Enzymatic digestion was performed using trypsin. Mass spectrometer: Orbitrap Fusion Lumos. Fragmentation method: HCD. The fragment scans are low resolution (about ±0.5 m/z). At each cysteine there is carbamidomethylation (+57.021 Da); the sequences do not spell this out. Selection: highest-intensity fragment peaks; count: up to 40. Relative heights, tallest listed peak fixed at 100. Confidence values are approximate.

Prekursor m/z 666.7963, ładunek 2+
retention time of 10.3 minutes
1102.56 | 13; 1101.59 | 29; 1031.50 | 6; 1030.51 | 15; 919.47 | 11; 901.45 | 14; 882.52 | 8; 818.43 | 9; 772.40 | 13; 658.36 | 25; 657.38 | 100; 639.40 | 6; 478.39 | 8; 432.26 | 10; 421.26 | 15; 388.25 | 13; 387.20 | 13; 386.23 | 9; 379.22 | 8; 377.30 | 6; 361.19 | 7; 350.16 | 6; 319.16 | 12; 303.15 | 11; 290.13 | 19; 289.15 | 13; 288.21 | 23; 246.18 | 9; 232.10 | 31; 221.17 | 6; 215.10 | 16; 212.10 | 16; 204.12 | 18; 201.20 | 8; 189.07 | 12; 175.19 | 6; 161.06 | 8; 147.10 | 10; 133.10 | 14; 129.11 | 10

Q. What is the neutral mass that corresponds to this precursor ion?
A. The calculation (m/z − 1.00728) × 2 returns 1331.578 Da.

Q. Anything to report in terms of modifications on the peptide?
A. No modifications to list.

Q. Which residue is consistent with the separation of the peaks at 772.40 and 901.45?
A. The interval measures 129.05 and matches glutamate (E), residue mass 129.04.

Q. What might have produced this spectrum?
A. ACAEEDPQLSGR (prob. 99%)

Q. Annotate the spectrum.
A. 657.38 y6+, 232.10 b2+ or y2+, 1101.59 y10+, 658.36 y6+ isotope, 204.12 a2+, 215.10 y2-NH3+ or b2-NH3+, 1030.51 y9+, 901.45 y8+, 1102.56 y10+ isotope, 772.40 y7+, 319.16 y3+, 303.15 b3+, 432.26 y4+ or b4+, 175.19 y1+, 639.40 y6-H2O+, 1031.50 y9+ isotope

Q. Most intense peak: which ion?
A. The m/z 657.38 peak is y6+, meaning the last 6 residues (PQLSGR), charge 1+.

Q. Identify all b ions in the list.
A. b3.

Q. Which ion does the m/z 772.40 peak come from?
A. m/z 772.40 represents y7+, namely the last 7 residues (DPQLSGR), charge 1+.